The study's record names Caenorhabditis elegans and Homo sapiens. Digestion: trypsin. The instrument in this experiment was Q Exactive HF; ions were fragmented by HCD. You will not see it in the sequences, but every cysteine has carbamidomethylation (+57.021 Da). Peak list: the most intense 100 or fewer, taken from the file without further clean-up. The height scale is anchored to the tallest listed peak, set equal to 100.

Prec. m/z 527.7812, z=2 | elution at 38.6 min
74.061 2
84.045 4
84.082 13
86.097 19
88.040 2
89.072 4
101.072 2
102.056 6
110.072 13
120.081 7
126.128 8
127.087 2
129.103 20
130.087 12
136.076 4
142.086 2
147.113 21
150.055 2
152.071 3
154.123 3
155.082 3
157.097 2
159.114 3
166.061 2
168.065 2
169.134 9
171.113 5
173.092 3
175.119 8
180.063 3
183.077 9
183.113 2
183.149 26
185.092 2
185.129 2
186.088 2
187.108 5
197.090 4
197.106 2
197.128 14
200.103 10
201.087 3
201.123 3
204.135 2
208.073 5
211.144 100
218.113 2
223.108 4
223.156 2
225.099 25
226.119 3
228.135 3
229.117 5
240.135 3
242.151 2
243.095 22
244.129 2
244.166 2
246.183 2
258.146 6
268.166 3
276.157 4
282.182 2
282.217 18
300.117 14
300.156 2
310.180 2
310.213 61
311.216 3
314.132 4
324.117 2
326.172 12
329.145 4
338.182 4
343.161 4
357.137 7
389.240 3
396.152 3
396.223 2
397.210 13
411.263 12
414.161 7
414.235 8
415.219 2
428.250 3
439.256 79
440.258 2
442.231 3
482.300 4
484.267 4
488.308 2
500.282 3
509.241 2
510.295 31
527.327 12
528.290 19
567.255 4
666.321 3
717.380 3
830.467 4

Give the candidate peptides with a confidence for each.
SHINDVLEK (prob. 99%)

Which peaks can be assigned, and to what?
b2 = 225.099 | y1 = 147.113 | y1-H2O = 129.103 | L/I immonium = 86.097 | H immonium = 110.072 | K-NH3 immonium = 84.082 | y1-NH3 = 130.087 | y2-H2O = 258.146 | E immonium = 102.056 | b3 = 338.182 | y7 = 830.467 | y8^2 = 484.267 | b5 = 567.255 | y2 = 276.157 | E-H2O immonium = 84.045 | b6 = 666.321 | y6 = 717.380 | y3 = 389.240 | y4 = 488.308 | a2 = 197.106 | D immonium = 88.040

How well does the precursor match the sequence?
The calculated m/z is 527.7800, so the error is +2.2 ppm.

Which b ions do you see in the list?
b2, b3, b5 and b6.

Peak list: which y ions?
y1, y2, y3, y4, y6, y7 and y8.